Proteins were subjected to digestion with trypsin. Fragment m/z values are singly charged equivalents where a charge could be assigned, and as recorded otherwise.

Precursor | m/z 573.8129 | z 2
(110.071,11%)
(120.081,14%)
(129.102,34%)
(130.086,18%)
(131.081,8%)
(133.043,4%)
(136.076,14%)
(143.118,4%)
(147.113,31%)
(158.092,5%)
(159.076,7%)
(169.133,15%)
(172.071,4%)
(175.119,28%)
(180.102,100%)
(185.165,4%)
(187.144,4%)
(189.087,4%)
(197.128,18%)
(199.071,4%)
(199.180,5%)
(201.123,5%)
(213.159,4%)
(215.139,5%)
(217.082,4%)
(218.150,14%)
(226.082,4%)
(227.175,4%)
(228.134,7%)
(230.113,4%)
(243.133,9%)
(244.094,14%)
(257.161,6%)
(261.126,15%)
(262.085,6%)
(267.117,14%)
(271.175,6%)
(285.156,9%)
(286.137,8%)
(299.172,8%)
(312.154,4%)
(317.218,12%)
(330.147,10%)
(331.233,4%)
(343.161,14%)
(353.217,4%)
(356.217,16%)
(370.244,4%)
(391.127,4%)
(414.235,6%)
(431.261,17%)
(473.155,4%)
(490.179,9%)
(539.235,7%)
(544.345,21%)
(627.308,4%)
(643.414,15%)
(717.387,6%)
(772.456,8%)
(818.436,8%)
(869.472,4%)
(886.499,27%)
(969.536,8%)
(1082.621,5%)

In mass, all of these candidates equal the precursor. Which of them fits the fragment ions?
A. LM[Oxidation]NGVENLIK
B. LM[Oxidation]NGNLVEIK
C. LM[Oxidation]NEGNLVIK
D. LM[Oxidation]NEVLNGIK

D, peptide LM[Oxidation]NEVLNGIK.

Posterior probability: 0.99
Peak annotations:
147.113	y1 +K
317.218	y3 +GI
431.261	y4 +N
544.345	y5 +L
643.414	y6 +V
772.456	y7 +E
886.499	y8 +N
261.126	b2 +LM[Oxidation]
129.102	y1-18
130.086	y1-17
414.235	y4-17
869.472	y8-17
969.536	y9-64
197.128	b2-64
285.156	internal LNG
343.161	internal NEV
391.127	internal M[Oxidation]NE